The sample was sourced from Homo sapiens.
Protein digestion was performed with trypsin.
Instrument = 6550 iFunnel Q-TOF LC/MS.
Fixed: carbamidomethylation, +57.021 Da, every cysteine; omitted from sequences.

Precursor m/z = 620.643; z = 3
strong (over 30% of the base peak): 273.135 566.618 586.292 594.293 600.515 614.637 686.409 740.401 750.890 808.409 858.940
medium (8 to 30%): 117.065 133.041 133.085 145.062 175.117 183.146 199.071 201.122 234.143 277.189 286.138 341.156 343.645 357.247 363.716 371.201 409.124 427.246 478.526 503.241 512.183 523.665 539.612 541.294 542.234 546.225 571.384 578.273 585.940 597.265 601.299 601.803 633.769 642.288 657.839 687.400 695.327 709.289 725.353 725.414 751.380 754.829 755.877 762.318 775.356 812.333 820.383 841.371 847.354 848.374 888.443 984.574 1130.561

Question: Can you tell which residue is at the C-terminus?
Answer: K, lysine.

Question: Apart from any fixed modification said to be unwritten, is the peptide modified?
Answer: No reportable modification.

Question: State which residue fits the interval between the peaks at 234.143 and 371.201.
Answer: Measured gap 137.058 versus residue mass 137.059: a match to histidine (H).

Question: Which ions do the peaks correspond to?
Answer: 117.065 is a2, 133.041 is imm C(cam), 145.062 is b2, 234.143 is y2, 371.201 is y3, 546.225 is b5, 601.299 is y10++, 614.637 is p-H2O+++, 642.288 is b6-NH3, 657.839 is y11++, 750.890 is y12++, 775.356 is y6, 841.371 is b8-H2O, 888.443 is y7, 1130.561 is y9

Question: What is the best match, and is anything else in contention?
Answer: SGTNWLAEILCLMHSK (99%)

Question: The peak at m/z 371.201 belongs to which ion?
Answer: Assignment for m/z 371.201: y3, i.e. the last 3 residues (HSK), charge 1+.

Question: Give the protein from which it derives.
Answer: Sulfotransferase 2A1 (SULT2A1, Q06520), residues 45 to 60.